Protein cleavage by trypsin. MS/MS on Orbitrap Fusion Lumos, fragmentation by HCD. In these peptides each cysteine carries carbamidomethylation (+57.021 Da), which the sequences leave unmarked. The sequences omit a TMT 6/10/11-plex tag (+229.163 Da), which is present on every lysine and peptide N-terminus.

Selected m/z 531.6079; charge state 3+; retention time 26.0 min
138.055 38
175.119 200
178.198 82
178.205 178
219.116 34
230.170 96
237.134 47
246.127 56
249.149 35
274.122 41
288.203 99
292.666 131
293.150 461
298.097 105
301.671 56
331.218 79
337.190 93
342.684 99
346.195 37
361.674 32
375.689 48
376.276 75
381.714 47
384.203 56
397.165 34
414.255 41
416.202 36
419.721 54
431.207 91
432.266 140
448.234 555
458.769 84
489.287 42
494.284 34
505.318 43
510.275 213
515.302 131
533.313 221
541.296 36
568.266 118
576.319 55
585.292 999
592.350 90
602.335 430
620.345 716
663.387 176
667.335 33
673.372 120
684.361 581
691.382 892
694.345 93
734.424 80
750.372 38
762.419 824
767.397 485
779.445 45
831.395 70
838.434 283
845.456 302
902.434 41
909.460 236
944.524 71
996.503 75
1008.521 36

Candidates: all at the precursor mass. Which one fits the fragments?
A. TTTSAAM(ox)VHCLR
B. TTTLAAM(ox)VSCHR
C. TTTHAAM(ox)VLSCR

Answer: A, TTTSAAM(ox)VHCLR. The b and y ion matches total 18 for A, 4 for B and 4 for C.

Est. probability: 99%
Assigned peaks: y1 at 175.119; cleaved tag at 230.170; int(VH) at 237.134; int(CL-CO) at 246.127; int(CL) at 274.122; y2 at 288.203; y4++ at 293.150; int(HC) at 298.097; b1 at 331.218; y5++ at 342.684; y6-CH4SO++ at 384.203; int(VHC) at 397.165; b2-H2O at 414.255; y6++ at 416.202; y3-NH3 at 431.207; b2 at 432.266; y3 at 448.234; a3 at 505.318; precursor-CH4SO+++ at 510.275; b3-H2O at 515.302; b3 at 533.313; y4-NH3 at 568.266; y4 at 585.292; a4 at 592.350; b4-H2O at 602.335; b4 at 620.345; a5 at 663.387; y5-NH3 at 667.335; b5-H2O at 673.372; y5 at 684.361; b5 at 691.382; a6 at 734.424; b6 at 762.419; y6-CH4SO at 767.397; y6 at 831.395; y7-CH4SO at 838.434; b7-CH4SO at 845.456; y7 at 902.434; b7 at 909.460; b8-CH4SO at 944.524; y9-CH4SO at 996.503; b8 at 1008.521